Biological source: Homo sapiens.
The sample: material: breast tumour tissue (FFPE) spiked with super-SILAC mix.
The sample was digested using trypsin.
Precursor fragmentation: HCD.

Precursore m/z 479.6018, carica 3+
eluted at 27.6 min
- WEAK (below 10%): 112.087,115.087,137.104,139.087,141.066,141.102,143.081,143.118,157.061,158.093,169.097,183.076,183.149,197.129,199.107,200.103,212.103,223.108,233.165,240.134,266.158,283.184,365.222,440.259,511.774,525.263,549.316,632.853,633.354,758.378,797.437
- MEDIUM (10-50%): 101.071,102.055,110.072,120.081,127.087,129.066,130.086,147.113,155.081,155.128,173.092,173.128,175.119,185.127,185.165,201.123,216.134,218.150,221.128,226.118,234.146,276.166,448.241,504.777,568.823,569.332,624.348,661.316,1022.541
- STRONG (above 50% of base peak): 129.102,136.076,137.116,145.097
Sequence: TAQKLRDVGAYSK - firm
Modifications: none
Molecular formula: C62H105N19O20
Matched intensity: 43%
Bonds covered: 7 of 12
Protein: Plectin (PLEC, Q15149)
Observed mass: 1435.784 Da
Assigned peaks: imm(Q) at 101.07, imm(R-NH3) at 112.09, y1-H2O at 129.10, y1-NH3 at 130.09, imm(Y) at 136.08, a2 at 145.10, y1 at 147.11, b2-H2O at 155.08, b2 at 173.09, y3^2+ at 199.11, y2-H2O at 216.13, y2 at 234.15, y9^2+ at 504.78, y5 at 525.26, y10^2+ at 568.82, y11^2+ at 632.85, y11^2+ iso1 at 633.35